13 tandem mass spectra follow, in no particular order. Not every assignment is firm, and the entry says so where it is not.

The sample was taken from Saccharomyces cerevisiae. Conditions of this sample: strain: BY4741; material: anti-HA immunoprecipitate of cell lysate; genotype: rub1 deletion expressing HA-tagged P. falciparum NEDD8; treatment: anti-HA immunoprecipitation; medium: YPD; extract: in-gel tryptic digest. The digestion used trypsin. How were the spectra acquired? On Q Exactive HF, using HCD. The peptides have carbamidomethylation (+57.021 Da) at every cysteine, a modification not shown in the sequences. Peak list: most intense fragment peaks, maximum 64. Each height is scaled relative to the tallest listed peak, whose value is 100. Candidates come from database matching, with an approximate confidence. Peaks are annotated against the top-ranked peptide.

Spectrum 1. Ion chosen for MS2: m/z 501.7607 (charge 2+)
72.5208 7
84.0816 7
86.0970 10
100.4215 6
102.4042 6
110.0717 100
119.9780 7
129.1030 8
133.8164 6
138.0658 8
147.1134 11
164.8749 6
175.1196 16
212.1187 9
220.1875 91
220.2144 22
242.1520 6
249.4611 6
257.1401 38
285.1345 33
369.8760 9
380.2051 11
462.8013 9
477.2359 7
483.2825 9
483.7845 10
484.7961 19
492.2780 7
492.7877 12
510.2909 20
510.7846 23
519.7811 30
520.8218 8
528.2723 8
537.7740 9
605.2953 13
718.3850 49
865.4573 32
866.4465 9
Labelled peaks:
mz,ion
175.1196,y1
477.2359,y4
605.2953,y5
718.3850,y6
865.4573,y7
285.1345,b2
380.2051,b3-H2O
257.1401,a2
242.1520,internal LQ
86.0970,L/I immonium
110.0717,H immonium
Leading candidate: HFLQTSNR
Conf.: 0.99
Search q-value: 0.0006
Taxon: Saccharomyces cerevisiae
Order not fixed by the main ion series: T5-N7

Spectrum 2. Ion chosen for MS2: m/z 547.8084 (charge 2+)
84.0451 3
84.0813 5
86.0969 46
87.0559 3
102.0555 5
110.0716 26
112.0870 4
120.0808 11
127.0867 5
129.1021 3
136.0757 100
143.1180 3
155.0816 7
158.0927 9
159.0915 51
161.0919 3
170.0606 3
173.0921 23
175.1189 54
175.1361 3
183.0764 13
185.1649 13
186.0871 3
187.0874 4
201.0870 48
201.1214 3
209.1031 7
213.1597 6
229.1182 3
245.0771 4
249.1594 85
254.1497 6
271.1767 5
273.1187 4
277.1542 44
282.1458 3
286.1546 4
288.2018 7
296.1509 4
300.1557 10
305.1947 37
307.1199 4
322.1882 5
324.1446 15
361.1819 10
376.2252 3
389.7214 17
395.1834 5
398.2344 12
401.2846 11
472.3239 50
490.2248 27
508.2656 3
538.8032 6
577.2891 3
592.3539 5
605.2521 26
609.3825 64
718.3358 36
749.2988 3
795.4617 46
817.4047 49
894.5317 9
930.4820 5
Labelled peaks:
mz,ion
175.1189,y1
288.2018,y2
401.2846,y3
472.3239,y4
609.3825,y5
305.1947,y5²⁺
795.4617,y6
398.2344,y6²⁺
894.5317,y7
201.0870,b2
300.1557,b3
158.0927,y1-NH3
271.1767,y2-NH3
592.3539,y5-NH3
389.7214,y6-NH3²⁺
183.0764,b2-H2O
282.1458,b3-H2O
102.0555,a1
173.0921,a2
538.8032,precursor-H2O²⁺
209.1031,internal HA
286.1546,internal VW
296.1509,internal WH-CO
322.1882,internal HAI
324.1446,internal WH
395.1834,internal WHA
508.2656,internal WHAI
84.0451,E-H2O immonium
86.0969,L/I immonium
110.0716,H immonium
112.0870,R-NH3 immonium
159.0915,W immonium
Leading candidate: EAVWHAIIR
Conf.: 0.99
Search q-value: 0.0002
Taxon: Saccharomyces cerevisiae
Order not fixed by the main ion series: E1-A2

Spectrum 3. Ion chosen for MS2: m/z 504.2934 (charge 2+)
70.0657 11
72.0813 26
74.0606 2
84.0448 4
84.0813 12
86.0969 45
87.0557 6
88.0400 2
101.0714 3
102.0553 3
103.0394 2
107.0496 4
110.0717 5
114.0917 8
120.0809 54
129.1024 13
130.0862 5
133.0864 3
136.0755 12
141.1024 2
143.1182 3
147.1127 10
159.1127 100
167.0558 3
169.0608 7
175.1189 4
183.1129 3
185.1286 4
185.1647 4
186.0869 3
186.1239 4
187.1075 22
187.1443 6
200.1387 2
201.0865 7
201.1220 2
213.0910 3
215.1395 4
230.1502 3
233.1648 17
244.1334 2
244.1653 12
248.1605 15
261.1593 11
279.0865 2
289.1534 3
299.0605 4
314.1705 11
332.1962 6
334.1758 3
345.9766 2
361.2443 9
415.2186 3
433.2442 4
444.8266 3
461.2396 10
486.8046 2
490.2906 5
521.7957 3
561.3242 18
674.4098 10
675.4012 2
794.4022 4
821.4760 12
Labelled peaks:
mz,ion
147.1127,y1
248.1605,y2
361.2443,y3
490.2906,y4
561.3242,y5
674.4098,y6
821.4760,y7
187.1075,b2
334.1758,b3
129.1024,y1-H2O
130.0862,y1-NH3
230.1502,y2-H2O
159.1127,a2
185.1286,internal LA
187.1443,internal IT-CO
201.0865,internal AE
215.1395,internal IT
233.1648,internal FL-CO
261.1593,internal FL
314.1705,internal LAE
332.1962,internal FLA
415.2186,internal AEIT
461.2396,internal FLAE
72.0813,V immonium
74.0606,T immonium
84.0448,E-H2O immonium
84.0813,K-NH3 immonium
86.0969,L/I immonium
102.0553,E immonium
120.0809,F immonium
Leading candidate: SVFLAEITK
Conf.: 0.99
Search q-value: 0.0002
Taxon: Saccharomyces cerevisiae
Order not fixed by the main ion series: S1-V2

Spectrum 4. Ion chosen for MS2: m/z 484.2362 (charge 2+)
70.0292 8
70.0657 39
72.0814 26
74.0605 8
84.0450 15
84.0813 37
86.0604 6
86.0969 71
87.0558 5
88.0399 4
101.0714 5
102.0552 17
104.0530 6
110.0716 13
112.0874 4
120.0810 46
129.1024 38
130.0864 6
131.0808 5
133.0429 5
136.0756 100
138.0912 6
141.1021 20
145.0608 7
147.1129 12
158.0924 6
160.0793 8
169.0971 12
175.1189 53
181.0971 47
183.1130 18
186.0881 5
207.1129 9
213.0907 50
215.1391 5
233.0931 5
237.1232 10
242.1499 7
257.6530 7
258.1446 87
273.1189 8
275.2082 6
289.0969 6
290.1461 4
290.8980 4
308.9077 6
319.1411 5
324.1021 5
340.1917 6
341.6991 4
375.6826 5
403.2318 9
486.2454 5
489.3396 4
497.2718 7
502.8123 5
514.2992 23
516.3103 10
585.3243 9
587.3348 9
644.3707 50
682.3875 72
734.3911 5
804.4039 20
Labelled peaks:
mz,ion
175.1189,y1
290.1461,y2
403.2318,y3
516.3103,y4
644.3707,y6
804.4039,y7
324.1021,b2
158.0924,y1-NH3
273.1189,y2-NH3
242.1499,internal GAI
289.0969,internal CGA
86.0969,L/I immonium
88.0399,D immonium
112.0874,R-NH3 immonium
133.0429,C(cam) immonium
136.0756,Y immonium
Leading candidate: YCGAILDR
Conf.: 0.99
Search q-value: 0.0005
Taxon: Saccharomyces cerevisiae
Order not fixed by the main ion series: G3-A4

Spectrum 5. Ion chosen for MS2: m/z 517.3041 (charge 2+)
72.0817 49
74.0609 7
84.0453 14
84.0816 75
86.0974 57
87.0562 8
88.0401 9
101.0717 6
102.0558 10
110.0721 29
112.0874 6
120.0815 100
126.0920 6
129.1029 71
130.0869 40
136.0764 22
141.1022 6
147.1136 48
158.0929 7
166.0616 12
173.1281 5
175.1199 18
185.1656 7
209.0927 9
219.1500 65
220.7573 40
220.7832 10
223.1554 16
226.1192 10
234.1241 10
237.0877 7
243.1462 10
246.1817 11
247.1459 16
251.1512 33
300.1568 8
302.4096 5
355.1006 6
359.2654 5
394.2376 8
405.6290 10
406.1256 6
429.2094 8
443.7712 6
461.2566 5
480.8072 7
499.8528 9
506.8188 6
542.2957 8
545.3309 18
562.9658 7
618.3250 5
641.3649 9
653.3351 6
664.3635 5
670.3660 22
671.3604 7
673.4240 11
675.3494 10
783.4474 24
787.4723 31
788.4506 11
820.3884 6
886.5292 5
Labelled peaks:
mz,ion
147.1136,y1
246.1817,y2
359.2654,y3
545.3309,y5
673.4240,y6
787.4723,y7
394.2376,y7²⁺
886.5292,y8
443.7712,y8²⁺
247.1459,b2
675.3494,b6
129.1029,y1-H2O
130.0869,y1-NH3
219.1500,a2
243.1462,internal NK
300.1568,internal GEI
429.2094,internal NKGE
72.0817,V immonium
84.0453,E-H2O immonium
84.0816,K-NH3 immonium
86.0974,L/I immonium
87.0562,N immonium
102.0558,E immonium
120.0815,F immonium
Leading candidate: FVNKGEIVK
Conf.: 0.99
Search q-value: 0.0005
Taxon: Saccharomyces cerevisiae
Order not fixed by the main ion series: G5-E6

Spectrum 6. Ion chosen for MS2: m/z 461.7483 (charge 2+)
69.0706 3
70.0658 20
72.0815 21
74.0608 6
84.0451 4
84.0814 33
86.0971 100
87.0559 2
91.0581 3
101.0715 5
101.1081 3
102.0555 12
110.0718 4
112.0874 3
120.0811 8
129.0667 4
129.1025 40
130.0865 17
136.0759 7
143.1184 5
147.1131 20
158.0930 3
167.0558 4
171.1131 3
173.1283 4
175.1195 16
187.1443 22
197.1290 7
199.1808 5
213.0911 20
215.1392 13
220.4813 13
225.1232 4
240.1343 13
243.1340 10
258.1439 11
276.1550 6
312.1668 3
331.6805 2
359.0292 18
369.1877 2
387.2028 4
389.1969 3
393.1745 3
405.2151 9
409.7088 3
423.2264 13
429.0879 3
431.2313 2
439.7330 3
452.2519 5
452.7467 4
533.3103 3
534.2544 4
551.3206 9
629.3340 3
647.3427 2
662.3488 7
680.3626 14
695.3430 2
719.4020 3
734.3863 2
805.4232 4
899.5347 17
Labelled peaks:
mz,ion
147.1131,y1
276.1550,y2
551.3206,y4
680.3626,y5
243.1340,b2
647.3427,b5
129.1025,y1-H2O
130.0865,y1-NH3
258.1439,y2-H2O
533.3103,y4-H2O
662.3488,y5-H2O
331.6805,y5-H2O²⁺
225.1232,b2-H2O
629.3340,b5-H2O
215.1392,a2
452.7467,precursor-H2O²⁺
387.2028,internal EFK-H2O
405.2151,internal EFK
534.2544,internal EEFK
84.0451,E-H2O immonium
84.0814,K-NH3 immonium
86.0971,L/I immonium
101.1081,K immonium
102.0555,E immonium
120.0811,F immonium
Leading candidate: LEEFKEK
Conf.: 0.80
Other possibilities: LEEKFEK (0.10)
The order of two neighbouring residues is in doubt.

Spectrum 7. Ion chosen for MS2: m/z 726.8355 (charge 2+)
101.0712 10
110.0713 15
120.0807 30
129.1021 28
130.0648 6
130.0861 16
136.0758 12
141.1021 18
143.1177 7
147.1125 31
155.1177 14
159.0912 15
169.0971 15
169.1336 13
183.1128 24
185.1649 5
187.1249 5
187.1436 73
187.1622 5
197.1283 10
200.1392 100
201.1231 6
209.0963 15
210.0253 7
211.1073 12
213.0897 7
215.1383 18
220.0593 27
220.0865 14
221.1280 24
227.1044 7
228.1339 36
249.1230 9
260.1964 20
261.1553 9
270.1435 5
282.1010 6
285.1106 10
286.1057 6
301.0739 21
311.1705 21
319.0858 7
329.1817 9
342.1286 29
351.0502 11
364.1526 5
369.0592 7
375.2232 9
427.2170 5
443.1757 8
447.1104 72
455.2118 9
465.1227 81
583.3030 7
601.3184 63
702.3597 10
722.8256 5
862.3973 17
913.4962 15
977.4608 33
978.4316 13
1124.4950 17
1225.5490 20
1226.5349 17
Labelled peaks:
mz,ion
147.1125,y1
260.1964,y2
375.2232,y3
601.3184,y5
702.3597,y6
862.3973,y7
1124.4950,y9
1225.5490,y10
228.1339,b2
329.1817,b3
129.1021,y1-H2O
130.0861,y1-NH3
583.3030,y5-H2O
211.1073,b2-NH3
311.1705,b3-H2O
200.1392,a2
342.1286,internal PED
364.1526,internal TFD
443.1757,internal TPED
455.2118,internal PEDL
120.0807,F immonium
Leading candidate: NLTFDCTPEDLK
Conf.: 0.99
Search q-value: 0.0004
Taxon: Saccharomyces cerevisiae
Order not fixed by the main ion series: N1-L2, F4-D5, P8-E9

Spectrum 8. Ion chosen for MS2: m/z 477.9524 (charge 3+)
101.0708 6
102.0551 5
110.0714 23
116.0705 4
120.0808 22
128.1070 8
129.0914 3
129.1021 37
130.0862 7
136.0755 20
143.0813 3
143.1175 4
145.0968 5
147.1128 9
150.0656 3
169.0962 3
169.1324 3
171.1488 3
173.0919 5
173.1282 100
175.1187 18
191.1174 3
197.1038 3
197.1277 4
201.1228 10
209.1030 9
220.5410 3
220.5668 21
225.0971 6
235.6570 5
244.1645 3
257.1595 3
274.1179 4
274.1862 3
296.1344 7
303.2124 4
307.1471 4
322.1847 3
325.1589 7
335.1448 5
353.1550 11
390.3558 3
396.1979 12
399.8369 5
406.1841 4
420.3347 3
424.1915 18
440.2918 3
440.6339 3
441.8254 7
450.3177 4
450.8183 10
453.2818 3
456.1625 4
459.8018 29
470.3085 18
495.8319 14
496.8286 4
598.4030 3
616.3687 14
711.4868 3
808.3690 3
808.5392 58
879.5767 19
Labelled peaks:
mz,ion
175.1187,y1
274.1862,y2
470.3085,y4
235.6570,y4²⁺
598.4030,y5
711.4868,y6
808.5392,y7
879.5767,y8
440.2918,y8²⁺
616.3687,y12²⁺
201.1228,b2
257.1595,y2-NH3
453.2818,y4-NH3
173.1282,a2
169.0962,internal AP
169.1324,internal PV-CO
197.1038,internal SH-CO
197.1277,internal PV
209.1030,internal HA
225.0971,internal SH
296.1344,internal ASH
353.1550,internal GASH
110.0714,H immonium
Leading candidate: SIGASHAPLKPVVR
Conf.: 0.99
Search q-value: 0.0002
Taxon: Saccharomyces cerevisiae
Order not fixed by the main ion series: S1-I2, G3-H6, P11-V12

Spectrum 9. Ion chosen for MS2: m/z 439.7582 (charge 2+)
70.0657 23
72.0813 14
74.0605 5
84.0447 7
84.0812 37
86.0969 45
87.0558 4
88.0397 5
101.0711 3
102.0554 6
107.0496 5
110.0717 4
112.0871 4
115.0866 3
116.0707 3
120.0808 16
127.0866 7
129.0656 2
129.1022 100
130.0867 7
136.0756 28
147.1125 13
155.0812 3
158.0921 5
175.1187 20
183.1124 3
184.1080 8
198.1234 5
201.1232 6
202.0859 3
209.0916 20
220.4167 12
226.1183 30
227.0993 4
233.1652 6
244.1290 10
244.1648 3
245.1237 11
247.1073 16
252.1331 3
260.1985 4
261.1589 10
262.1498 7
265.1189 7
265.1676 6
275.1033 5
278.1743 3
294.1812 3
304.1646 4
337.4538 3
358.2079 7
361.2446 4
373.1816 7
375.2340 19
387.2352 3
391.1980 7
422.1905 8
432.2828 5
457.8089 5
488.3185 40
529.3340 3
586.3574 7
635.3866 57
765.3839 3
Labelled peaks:
mz,ion
175.1187,y1
262.1498,y2
375.2340,y3
488.3185,y4
635.3866,y5
244.1290,b2
391.1980,b3
158.0921,y1-NH3
245.1237,y2-NH3
358.2079,y3-NH3
226.1183,b2-H2O
227.0993,b2-NH3
88.0397,a1
84.0812,K-NH3 immonium
86.0969,L/I immonium
112.0871,R-NH3 immonium
120.0808,F immonium
Leading candidate: DKFIISR
Conf.: 0.99
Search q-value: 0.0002
Order not fixed by the main ion series: D1-K2

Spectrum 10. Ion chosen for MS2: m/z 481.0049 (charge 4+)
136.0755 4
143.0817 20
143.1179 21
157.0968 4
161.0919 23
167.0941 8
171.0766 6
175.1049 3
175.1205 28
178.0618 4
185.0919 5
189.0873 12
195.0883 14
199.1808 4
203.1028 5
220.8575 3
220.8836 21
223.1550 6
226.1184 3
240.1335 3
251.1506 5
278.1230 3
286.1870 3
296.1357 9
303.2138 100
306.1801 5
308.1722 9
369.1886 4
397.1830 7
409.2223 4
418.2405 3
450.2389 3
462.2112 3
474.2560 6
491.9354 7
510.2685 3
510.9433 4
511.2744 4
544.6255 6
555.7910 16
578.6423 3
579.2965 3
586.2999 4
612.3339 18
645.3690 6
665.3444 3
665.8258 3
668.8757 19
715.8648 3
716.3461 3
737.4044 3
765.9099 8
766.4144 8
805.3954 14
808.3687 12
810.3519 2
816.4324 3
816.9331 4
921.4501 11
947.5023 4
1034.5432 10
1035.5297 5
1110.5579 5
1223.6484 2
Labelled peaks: none made
Leading candidate: unassigned

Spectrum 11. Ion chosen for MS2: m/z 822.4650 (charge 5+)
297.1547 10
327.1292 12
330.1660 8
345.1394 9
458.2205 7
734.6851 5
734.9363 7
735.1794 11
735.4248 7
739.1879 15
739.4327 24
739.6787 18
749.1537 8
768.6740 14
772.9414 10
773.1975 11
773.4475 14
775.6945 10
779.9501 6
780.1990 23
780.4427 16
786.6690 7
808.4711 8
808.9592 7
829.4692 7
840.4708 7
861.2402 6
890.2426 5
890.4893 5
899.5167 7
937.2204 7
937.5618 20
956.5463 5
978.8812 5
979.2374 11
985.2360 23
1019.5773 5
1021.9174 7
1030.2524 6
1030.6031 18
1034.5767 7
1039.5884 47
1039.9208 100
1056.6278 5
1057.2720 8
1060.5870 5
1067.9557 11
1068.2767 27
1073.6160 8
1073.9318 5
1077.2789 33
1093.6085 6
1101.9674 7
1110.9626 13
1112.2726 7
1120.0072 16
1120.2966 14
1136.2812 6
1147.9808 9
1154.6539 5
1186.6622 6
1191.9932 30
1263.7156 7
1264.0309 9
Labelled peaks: none made
Leading candidate: none found

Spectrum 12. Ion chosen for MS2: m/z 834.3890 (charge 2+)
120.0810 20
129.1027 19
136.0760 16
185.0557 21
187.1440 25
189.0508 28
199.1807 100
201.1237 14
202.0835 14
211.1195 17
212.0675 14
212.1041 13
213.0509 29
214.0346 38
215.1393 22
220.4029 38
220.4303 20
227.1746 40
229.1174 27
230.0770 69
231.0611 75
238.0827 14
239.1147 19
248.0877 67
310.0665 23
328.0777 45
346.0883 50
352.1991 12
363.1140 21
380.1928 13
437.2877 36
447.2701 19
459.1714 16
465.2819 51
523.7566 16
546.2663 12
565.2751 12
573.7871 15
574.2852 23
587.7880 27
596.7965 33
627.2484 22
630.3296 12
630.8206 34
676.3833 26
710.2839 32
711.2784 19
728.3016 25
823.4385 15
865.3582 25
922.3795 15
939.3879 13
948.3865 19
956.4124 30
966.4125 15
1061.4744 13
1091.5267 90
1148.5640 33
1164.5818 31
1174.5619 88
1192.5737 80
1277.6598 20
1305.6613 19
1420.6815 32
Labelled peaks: none made
Leading candidate: no reliable match

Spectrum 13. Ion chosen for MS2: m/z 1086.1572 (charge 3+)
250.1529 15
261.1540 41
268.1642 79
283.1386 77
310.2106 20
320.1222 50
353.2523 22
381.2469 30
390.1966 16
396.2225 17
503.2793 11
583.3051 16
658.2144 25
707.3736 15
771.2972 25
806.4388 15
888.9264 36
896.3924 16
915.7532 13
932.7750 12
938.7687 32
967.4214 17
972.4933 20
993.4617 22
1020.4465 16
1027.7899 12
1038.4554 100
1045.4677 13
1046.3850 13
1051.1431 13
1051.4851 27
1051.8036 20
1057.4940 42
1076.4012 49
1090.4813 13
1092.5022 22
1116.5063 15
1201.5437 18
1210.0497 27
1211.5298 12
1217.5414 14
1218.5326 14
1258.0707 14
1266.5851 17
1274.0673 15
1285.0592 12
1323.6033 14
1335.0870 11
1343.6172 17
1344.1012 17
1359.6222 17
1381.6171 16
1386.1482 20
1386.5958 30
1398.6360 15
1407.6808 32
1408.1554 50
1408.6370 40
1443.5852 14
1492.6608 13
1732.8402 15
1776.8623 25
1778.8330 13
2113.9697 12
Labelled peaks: none made
Leading candidate: unidentified